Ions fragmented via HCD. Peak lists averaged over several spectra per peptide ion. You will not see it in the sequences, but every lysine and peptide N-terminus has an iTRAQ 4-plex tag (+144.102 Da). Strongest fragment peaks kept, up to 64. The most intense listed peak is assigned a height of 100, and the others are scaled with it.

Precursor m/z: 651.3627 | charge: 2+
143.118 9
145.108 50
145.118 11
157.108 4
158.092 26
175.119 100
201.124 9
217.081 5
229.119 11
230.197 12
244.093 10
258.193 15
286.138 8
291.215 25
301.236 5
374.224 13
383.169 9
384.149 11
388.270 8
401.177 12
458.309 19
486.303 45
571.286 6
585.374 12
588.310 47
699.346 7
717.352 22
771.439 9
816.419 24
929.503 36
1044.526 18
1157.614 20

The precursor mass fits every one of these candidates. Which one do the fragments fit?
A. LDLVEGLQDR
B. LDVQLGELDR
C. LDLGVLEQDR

Answer: A

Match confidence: 99%
Assigned peaks:
145.11,tag ion
157.11,y1-H2O
158.09,y1-NH3
175.12,y1
201.12,internal DL-CO
229.12,internal DL
230.20,a1
244.09,internal QD
258.19,b1
286.14,internal VEG
401.18,y3-NH3
458.31,a3
486.30,b3
571.29,y5-NH3
585.37,b4
588.31,y5
699.35,y6-H2O
717.35,y6
771.44,b6
816.42,y7
929.50,y8
1044.53,y9